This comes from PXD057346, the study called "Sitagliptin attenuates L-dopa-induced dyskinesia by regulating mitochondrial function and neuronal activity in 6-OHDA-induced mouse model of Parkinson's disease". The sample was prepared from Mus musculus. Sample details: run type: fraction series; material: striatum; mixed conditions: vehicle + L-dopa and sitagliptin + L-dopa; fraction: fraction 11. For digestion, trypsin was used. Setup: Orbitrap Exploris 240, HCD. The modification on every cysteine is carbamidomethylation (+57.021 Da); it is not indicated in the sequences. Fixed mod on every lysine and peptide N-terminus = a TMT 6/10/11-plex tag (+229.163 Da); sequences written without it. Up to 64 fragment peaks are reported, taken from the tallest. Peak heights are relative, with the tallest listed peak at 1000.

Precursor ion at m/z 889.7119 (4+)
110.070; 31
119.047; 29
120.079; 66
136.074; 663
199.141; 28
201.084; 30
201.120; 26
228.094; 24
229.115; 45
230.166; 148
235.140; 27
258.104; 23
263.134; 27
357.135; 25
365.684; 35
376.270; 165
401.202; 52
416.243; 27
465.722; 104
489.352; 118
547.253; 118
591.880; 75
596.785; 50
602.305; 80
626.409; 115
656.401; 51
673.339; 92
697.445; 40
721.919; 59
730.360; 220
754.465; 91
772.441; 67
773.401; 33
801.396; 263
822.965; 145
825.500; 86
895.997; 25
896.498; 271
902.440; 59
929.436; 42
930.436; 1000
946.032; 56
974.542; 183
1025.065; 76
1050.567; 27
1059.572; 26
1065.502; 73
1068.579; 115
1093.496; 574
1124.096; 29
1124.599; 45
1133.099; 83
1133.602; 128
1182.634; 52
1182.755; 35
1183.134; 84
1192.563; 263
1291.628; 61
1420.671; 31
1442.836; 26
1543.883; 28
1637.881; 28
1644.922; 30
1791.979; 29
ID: WGEAGAEYVVESTGVFTTMEKAGAHLK - 99%
Modified residues: only the fixed ones | Formula: C152[13C]12H254N35[15N]3O47S | Theoretical neutral mass: 3554.8688 Da | Precursor error: -14.1 ppm | Matched intensity: 92% | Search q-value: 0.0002 | Residues the ladder does not order: G2-E3
Annotation:
imm H 110.070
imm F 120.079
imm Y 136.074
internal VV 199.141
internal EA 201.084
internal VE-28 201.120
internal VE 229.115
whole tag 230.166
internal YV-28 235.140
internal GEA 258.104
internal YV 263.134
y1 376.270
b1 416.243
y2 489.352
y7^2 591.880
b3 602.305
y3 626.409
y8^2 656.401
b4 673.339
y4 697.445
y9^2 721.919
b5 730.360
y5 754.465
y10^2 772.441
a6 773.401
b6 801.396
y11^2 822.965
y6 825.500
y12^2 896.498
a7 902.440
b7 930.436
y13^2 946.032
y14^2 974.542
y15^2 1025.065
y16-18^2 1059.572
a8 1065.502
y16^2 1068.579
b8 1093.496
y17-18^2 1124.096
y17-18^2 iso1 1124.599
y17^2 1133.099
y17^2 iso1 1133.602
y18^2 1182.634
y7 1182.755
y18^2 iso1 1183.134
b9 1192.563
b10 1291.628
b11 1420.671
y9 1442.836
y10 1543.883
y11 1644.922
y12 1791.979